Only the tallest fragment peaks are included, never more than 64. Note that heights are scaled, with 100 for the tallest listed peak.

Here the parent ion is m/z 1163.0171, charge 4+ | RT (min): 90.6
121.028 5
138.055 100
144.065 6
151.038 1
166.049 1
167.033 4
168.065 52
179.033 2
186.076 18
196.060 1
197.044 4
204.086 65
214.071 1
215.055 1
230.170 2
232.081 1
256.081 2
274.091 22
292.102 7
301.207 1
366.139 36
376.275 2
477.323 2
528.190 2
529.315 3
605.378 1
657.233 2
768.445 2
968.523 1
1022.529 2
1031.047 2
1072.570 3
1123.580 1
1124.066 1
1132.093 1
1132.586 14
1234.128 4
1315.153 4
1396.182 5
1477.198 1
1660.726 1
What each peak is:
m/z 376.275: y1 +K[TMT6plex]
m/z 477.323: y2 +T
m/z 605.378: y3 +Q
m/z 768.445: y4 +Y
m/z 968.523: y6 +AE
m/z 301.207: b1 +[TMT6plex]-A
m/z 529.315: b3 +LD
m/z 138.055: oxonium HexNAc fragment
m/z 144.065: oxonium HexNAc fragment
m/z 168.065: oxonium HexNAc-2H2O
m/z 186.076: oxonium HexNAc-H2O
m/z 204.086: oxonium HexNAc
m/z 366.139: oxonium HexHexNAc
m/z 528.190: oxonium Hex2HexNAc
m/z 1031.047: Y0 2+
m/z 1132.586: Y1 2+
m/z 1234.128: Y2 2+
m/z 1315.153: Y3 2+
m/z 1396.182: Y4 2+
m/z 1477.198: Y5 2+
m/z 230.170: intact tag
Best hit: [TMT6plex]-ALDNSSLYAEYQTK[TMT6plex] plus an N-glycan near 2588 Da; its composition is open - 90%

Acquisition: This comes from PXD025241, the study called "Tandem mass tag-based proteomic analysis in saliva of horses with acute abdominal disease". Taxon: Equus caballus. Sample details: material: saliva; mixed conditions: acute abdominal disease and healthy horses with pooled internal standard. The proteins had been digested by trypsin. Run on Q Exactive Plus.